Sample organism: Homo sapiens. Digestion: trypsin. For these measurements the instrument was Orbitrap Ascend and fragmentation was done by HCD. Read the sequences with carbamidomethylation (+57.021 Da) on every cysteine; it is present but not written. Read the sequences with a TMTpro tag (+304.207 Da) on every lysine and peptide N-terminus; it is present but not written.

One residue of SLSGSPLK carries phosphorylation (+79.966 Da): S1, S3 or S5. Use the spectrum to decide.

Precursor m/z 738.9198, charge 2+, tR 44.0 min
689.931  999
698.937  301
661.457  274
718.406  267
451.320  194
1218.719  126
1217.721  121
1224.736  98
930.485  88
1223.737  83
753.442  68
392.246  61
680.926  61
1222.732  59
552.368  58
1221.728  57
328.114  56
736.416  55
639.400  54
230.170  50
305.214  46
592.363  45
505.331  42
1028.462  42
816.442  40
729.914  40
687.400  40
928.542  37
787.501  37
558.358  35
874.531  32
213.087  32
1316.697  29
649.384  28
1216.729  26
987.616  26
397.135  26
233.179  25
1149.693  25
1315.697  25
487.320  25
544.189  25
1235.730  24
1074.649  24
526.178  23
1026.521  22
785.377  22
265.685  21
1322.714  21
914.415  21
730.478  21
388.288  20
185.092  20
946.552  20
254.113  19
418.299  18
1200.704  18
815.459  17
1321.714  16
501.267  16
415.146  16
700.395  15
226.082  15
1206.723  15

Modification at S5 explains b3 at 592.363 and b4 at 649.384; modification at S3 does not. b1 at 392.246, b2 at 505.331 and b3 at 592.363 will fit S5 but will not fit S1. The location is S5: SLSGS(+79.97)PLK.

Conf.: 0.99
Fragment ions: 451.32 -> y1 +K, 661.46 -> y3 +PL, 392.25 -> b1 +S, 505.33 -> b2 +L, 592.36 -> b3 +S, 649.38 -> b4 +G, 1026.52 -> b7 +S(+79.97)PL, 730.48 -> y4-98, 787.50 -> y5-98, 874.53 -> y6-98, 987.62 -> y7-98, 487.32 -> b2-18, 718.41 -> b5-98, 815.46 -> b6-98, 928.54 -> b7-98, 689.93 -> precursor-98^2, 729.91 -> precursor-18^2, 305.21 -> tag ion